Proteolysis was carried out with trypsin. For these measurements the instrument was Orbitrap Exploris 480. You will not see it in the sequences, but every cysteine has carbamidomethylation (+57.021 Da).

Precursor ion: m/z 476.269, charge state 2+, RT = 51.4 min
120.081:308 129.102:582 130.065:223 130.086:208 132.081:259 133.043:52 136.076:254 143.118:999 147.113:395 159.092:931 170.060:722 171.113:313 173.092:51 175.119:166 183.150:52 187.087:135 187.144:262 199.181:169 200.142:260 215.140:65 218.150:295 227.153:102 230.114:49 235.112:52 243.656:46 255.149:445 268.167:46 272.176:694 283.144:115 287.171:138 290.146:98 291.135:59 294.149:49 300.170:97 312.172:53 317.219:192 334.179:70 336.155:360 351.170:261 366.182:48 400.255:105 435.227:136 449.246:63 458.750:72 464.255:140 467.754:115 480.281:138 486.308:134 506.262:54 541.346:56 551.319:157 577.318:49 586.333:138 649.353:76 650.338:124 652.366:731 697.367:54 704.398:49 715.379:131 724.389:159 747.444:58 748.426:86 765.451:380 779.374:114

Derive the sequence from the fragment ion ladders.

Precursor: m/z 476.269; charge: 2+; neutral mass: 950.523 Da.

y series (read from the C-terminus; start 19.018, water plus a proton):
y1 147.113: +128.095 = K
y2 218.150: +71.037 = A
y3 317.219: +99.069 = V
y4 480.281: +163.062 = Y
y5 551.319: +71.038 = A
y6 652.366: +101.047 = T
y7 765.451: +113.085 = L/I
Subtract the last y ion from the whole peptide (MH+): 186.08 = W

The peptide assignment is WLTAYVAK, for which the calculated mass is 950.523 Da. These steps cannot tell L from I.

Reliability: 99%
Peak assignments:
* 129.102 = y1-H2O
* 130.086 = y1-NH3
* 136.076 = Imm-Y
* 147.113 = y1
* 159.092 = Imm-W
* 218.150 = y2
* 272.176 = a2
* 300.170 = b2
* 317.219 = y3
* 334.179 = internal-AYV
* 336.155 = internal-TAY
* 435.227 = internal-TAYV
* 467.754 = precursor-NH3^2
* 480.281 = y4
* 551.319 = y5
* 652.366 = y6
* 747.444 = y7-H2O
* 748.426 = y7-NH3
* 765.451 = y7